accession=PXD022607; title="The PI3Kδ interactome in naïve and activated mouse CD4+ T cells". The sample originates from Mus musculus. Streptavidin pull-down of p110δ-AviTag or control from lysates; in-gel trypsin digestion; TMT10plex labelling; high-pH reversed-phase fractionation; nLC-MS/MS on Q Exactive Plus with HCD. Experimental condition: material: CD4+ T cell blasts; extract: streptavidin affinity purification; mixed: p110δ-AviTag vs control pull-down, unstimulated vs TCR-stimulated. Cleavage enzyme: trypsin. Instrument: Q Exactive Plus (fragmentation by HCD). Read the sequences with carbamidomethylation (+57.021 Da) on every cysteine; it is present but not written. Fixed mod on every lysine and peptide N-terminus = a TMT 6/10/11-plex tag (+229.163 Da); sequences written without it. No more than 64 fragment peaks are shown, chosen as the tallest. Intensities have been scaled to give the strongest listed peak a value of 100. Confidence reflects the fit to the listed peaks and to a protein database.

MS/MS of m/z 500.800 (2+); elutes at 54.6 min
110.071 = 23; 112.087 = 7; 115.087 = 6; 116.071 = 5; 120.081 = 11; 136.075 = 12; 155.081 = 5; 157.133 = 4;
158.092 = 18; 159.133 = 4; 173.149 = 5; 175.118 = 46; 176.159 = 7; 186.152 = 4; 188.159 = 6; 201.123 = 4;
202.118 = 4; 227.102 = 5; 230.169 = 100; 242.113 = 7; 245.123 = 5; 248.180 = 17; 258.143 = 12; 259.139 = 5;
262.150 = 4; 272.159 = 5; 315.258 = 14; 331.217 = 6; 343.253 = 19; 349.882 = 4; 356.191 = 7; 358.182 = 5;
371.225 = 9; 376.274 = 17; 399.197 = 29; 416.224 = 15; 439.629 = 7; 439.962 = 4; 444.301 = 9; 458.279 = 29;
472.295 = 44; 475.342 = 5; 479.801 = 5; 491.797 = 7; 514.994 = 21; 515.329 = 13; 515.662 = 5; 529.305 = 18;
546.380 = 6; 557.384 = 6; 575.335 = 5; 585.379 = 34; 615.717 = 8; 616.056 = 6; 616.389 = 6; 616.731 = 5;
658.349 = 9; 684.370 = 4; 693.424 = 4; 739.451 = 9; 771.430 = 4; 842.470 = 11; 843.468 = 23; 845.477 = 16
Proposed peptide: LELPGSR
Confidence: probable, 95%
Theoretical neutral mass: 999.5916 Da
Matched intensity: 51%
Bond coverage: 5 of 6
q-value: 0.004
Species: Mus musculus
Residues the ladder does not order: P4-G5
Fragment annotation:
| m/z | ion |
|---|---|
| 230.169 | intact tag |
| 175.118 | y(1) |
| 472.295 | b(2) |
| 585.379 | b(3) |
| 399.197 | y(4)-NH3 |
| 343.253 | b(1) |
| 529.305 | y(5) |
| 158.092 | y(1)-NH3 |
| 416.224 | y(4) |
| 315.258 | a(1) |
| 739.451 | b(5) |
| 658.349 | y(6) |
| 444.301 | a(2) |
| 112.087 | imm R-NH3 |
| 491.797 | precursor-H2O++ |
| 242.113 | internal-PGS |
| 557.384 | a(3) |
| 245.123 | y(2)-NH3 |
| 262.150 | y(2) |